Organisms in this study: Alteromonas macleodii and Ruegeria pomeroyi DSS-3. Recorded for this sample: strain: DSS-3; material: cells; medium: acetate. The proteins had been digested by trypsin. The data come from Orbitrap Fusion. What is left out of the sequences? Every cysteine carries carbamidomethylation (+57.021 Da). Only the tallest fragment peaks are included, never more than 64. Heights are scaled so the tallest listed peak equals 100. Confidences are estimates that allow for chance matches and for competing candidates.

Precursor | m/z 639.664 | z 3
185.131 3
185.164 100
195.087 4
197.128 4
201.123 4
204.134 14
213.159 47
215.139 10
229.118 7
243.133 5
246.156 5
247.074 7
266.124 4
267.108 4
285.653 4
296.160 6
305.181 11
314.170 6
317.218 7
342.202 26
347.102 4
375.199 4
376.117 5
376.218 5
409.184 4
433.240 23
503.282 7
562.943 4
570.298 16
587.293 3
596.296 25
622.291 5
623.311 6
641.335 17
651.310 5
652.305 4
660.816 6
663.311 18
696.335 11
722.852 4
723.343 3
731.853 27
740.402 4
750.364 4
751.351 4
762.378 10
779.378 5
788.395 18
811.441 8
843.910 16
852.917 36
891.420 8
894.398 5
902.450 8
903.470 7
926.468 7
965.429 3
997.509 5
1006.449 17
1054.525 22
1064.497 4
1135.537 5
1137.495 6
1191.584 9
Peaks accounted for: {"204.134": "y2 +GK", "305.181": "y3 +T", "376.218": "y4 +A", "433.240": "y5 +G", "570.298": "y6 +H", "285.653": "y6²⁺", "641.335": "y7 +A", "740.402": "y8 +V", "811.441": "y9 +A", "926.468": "y10 +D", "997.509": "y11 +A", "1054.525": "y12 +G", "1191.584": "y13 +H", "596.296": "y13²⁺", "660.816": "y14²⁺ +E", "696.335": "y15²⁺ +A", "731.853": "y16²⁺ +A", "788.395": "y17²⁺ +I", "852.917": "y18²⁺ +E", "902.450": "y19²⁺ +V", "213.159": "b2 +LV", "342.202": "b3 +E", "587.293": "y13-H2O²⁺", "652.305": "y14-NH3²⁺", "722.852": "y16-H2O²⁺", "723.343": "y16-NH3²⁺", "843.910": "y18-H2O²⁺", "762.378": "b16-H2O²⁺", "185.164": "a2", "195.087": "int(HG)", "201.123": "int(VE-CO)", "215.139": "int(EI-CO)", "229.118": "int(VE)", "243.133": "int(EI)", "266.124": "int(HGA)", "267.108": "int(EH)", "296.160": "int(EIA-H2O)", "314.170": "int(EIA)", "409.184": "int(AAEH)"}
First choice: LVEIAAEHGADAVAHGATGK [99%]
Calculated monoisotopic mass: 1915.9752 Da | Cleavages seen: 18 of 19 | Protein: Argininosuccinate synthase (argG, Q5LWG3) | Species: Ruegeria pomeroyi | Neutral mass: 1915.970 Da